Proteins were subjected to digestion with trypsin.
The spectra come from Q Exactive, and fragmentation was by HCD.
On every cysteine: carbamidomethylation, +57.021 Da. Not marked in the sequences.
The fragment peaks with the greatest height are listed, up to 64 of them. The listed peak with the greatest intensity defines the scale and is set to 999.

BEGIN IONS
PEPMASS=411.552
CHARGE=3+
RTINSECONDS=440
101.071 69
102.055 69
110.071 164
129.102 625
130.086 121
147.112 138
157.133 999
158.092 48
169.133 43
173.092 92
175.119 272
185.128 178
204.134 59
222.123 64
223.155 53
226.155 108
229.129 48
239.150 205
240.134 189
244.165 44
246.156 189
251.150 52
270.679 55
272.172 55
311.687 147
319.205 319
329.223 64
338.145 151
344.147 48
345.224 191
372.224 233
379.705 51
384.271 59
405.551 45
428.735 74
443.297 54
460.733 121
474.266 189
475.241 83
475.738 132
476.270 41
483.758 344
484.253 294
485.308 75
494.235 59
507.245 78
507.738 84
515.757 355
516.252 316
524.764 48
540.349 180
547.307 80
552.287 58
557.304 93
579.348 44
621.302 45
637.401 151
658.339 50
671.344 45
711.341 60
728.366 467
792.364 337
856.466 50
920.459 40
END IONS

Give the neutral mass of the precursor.
1231.634 Da, found by subtracting 1.00728 from the m/z and multiplying the difference by 3.

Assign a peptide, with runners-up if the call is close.
AIQKGNM(+15.99)EVAR, 99%

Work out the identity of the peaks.
Q immonium 101.071
E immonium 102.055
a2+ 157.133
y1-NH3+ 158.092
y1+ 175.119
b2+ 185.128
y2-NH3+ 229.129
y2+ 246.156
y3+ 345.224
precursor-H2O+++ 405.551
y8-CH4SO++ 428.735
y8++ 460.733
y4+ 474.266
y9-H2O++ 515.757
y9-NH3++ 516.252
y9++ 524.764
y5-CH4SO+ 557.304
y5+ 621.302
y6-CH4SO+ 671.344
y7-CH4SO+ 728.366
y7+ 792.364
y8-CH4SO+ 856.466
y8+ 920.459